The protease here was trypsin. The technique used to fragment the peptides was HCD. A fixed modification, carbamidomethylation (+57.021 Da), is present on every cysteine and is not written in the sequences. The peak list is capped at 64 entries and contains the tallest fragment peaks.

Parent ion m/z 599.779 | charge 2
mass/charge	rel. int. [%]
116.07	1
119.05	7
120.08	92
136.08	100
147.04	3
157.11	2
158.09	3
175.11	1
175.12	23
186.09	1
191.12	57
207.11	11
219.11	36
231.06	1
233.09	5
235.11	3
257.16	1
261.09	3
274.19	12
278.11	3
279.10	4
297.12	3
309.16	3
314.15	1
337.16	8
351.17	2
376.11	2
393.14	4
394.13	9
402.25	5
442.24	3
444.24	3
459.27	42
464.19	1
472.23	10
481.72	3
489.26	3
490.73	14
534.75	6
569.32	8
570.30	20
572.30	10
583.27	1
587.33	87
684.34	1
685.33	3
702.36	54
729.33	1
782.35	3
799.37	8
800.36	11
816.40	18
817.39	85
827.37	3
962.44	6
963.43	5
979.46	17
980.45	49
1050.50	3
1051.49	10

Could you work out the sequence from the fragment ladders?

Since the precursor at m/z 599.779 has charge 2+, its neutral mass is 1197.543 Da.

y series, reading in from the C-terminus, initial value water plus a proton (19.018):
y1 175.12: +156.10 = R
y2 274.19: +99.07 = V
y3 402.25: +128.06 = Q
y4 459.27: +57.02 = G
y5 587.33: +128.06 = Q
y6 702.36: +115.03 = D
y7 817.39: +115.03 = tentatively D
y8 980.45: +163.06 = Y
y9 1051.49: +71.04 = A
From the final y ion to the full peptide (MH+): 147.06 = F

These steps get as far as FAY{115.03}DQGQVR, leaving the gaps open.

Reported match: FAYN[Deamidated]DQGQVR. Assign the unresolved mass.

N[Deamidated] weighs 115.027, for the gap of 115.03.
Whole peptide: calculated 1197.541 Da, measured 1197.543.

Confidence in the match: secure
Fragment matches: 175.12 [y_1], 274.19 [y_2], 402.25 [y_3], 459.27 [y_4], 587.33 [y_5], 702.36 [y_6], 817.39 [y_7], 980.45 [y_8], 490.73 [y_8++], 1051.49 [y_9], 219.11 [b_2], 157.11 [y_1-H2O], 158.09 [y_1-NH3], 257.16 [y_2-NH3], 442.24 [y_4-NH3], 570.30 [y_5-NH3], 684.34 [y_6-H2O], 685.33 [y_6-NH3], 799.37 [y_7-H2O], 800.36 [y_7-NH3], 962.44 [y_8-H2O], 963.43 [y_8-NH3], 481.72 [y_8-H2O++], 191.12 [a_2], 186.09 [QG internal], 207.11 [AY-CO internal], 231.06 [N[Deamidated]D internal], 235.11 [AY internal], 279.10 [YN[Deamidated] internal], 314.15 [QGQ internal], 394.13 [YN[Deamidated]D internal], 120.08 [imm. F], 136.08 [imm. Y]